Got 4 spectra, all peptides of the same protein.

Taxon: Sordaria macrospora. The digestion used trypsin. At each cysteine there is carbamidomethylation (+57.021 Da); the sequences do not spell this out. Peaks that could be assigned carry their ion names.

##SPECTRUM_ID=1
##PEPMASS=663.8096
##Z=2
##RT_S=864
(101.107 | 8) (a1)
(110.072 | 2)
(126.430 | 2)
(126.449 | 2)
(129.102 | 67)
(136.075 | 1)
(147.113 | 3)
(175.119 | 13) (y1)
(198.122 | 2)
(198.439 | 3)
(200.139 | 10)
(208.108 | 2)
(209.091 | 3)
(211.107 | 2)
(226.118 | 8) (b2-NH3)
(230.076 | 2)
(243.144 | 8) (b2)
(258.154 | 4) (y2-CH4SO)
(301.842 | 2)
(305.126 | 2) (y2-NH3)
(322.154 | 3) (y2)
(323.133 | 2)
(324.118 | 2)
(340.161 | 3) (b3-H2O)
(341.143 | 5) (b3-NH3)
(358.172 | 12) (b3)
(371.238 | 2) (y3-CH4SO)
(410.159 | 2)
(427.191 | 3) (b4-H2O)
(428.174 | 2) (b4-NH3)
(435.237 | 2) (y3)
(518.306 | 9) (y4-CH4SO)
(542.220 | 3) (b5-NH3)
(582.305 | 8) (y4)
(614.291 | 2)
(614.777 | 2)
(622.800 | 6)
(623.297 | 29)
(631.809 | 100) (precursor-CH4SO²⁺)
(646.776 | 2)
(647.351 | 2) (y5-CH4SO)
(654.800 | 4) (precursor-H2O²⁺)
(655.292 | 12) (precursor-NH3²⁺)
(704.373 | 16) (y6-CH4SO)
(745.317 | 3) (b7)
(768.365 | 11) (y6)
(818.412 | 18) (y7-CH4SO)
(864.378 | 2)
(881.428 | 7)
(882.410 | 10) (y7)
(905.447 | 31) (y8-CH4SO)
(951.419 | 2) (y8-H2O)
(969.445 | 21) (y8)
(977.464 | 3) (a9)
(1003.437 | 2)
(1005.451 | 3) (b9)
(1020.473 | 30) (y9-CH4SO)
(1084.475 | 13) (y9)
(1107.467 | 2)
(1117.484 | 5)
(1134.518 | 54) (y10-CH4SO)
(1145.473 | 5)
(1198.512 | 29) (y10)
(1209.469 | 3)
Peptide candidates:
#1 KNDSNGEFIM[+15.9949]R - 0.99

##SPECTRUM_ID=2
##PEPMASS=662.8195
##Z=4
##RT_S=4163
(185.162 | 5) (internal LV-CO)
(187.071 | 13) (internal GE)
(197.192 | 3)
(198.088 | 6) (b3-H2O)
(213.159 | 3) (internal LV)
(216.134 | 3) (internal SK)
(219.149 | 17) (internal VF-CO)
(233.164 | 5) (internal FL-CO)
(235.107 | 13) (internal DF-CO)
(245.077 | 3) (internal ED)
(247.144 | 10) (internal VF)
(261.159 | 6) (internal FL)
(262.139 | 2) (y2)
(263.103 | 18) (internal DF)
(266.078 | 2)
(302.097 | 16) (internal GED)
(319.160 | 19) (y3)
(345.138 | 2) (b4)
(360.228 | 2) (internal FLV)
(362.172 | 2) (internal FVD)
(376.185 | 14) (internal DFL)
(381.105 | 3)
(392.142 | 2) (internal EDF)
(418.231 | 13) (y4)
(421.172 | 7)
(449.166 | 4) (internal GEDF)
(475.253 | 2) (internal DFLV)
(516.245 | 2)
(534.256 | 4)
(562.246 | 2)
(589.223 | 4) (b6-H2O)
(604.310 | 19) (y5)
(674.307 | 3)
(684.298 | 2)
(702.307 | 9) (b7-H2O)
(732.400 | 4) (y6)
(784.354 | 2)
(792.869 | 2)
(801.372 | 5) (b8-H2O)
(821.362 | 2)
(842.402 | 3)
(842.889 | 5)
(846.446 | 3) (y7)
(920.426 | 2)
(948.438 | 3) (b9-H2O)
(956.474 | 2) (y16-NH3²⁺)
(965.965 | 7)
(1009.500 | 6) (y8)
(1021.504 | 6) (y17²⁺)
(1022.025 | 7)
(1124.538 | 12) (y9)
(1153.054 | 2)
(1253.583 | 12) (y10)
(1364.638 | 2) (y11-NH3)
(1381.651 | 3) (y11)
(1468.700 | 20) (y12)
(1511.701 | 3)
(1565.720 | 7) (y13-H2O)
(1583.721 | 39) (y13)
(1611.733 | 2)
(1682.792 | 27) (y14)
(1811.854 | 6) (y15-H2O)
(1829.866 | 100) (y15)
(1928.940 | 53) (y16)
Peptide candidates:
#1 GTGEDFLVFVDSKEDYNKWVGDK - 0.99

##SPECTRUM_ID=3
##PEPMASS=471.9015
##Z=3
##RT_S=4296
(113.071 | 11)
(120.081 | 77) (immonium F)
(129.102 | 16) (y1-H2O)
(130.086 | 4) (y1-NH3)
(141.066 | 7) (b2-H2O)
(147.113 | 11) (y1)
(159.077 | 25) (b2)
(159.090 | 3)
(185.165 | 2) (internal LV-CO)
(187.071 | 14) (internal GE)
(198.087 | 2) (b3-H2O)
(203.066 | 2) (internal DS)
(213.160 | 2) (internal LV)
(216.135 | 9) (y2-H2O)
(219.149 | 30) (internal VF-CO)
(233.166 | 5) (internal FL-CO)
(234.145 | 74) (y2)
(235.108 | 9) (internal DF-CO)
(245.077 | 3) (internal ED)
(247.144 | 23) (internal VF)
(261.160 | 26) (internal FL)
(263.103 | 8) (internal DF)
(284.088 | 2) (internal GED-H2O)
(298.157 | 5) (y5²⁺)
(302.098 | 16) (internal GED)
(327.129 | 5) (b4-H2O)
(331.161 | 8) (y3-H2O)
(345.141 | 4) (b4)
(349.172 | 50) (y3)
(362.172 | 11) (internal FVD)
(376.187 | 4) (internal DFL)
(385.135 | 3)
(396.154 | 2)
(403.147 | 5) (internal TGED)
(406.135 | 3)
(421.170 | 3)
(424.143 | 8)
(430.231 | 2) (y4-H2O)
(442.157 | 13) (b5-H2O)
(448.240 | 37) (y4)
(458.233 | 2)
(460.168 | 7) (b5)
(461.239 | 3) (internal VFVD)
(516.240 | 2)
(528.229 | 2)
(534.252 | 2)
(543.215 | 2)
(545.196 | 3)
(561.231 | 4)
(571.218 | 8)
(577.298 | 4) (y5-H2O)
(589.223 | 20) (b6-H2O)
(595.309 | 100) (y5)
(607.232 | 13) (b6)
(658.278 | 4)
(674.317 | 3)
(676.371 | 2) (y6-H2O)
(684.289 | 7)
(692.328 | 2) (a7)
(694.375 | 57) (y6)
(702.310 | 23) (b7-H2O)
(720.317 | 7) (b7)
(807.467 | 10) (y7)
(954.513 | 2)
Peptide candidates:
#1 GTGEDFLVFVDSK - 0.99

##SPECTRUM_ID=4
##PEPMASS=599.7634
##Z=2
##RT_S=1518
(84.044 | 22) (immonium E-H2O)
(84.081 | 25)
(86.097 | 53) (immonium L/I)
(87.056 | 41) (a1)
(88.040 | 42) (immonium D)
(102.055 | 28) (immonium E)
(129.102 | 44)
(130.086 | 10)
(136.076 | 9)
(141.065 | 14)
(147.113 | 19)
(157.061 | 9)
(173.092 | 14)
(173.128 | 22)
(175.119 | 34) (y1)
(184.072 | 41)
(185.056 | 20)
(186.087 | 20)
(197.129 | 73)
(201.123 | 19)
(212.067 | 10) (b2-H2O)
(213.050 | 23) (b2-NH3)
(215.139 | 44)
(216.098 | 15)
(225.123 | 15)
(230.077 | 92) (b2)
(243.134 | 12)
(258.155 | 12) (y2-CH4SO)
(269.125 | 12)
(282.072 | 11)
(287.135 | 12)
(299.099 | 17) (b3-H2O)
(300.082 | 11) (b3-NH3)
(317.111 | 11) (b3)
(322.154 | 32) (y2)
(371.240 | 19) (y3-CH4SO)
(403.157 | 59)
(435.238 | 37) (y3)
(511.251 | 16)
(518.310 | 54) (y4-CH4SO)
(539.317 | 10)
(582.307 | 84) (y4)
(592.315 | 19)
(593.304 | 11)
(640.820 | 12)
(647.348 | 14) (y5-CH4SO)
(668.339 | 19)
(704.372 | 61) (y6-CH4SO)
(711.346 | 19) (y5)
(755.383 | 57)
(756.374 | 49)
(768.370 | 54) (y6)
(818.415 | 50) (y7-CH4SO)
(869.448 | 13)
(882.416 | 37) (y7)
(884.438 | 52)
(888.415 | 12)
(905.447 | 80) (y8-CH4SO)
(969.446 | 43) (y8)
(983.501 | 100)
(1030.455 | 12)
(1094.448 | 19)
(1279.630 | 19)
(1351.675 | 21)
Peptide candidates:
#1 NDSNGEFIM[+15.9949]R - 0.99

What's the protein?
Ribosome maturation protein SDO1/SBDS N-terminal domain-containing protein (SMACR_04847, A5AC82).

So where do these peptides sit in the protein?
GTGEDFLVFVDSK (14-26), GTGEDFLVFVDSKEDYNKWVGDK (14-36), KNDSNGEFIMR (103-113), NDSNGEFIMR (104-113).

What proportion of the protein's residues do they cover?
34 of 120 residues; coverage 28%.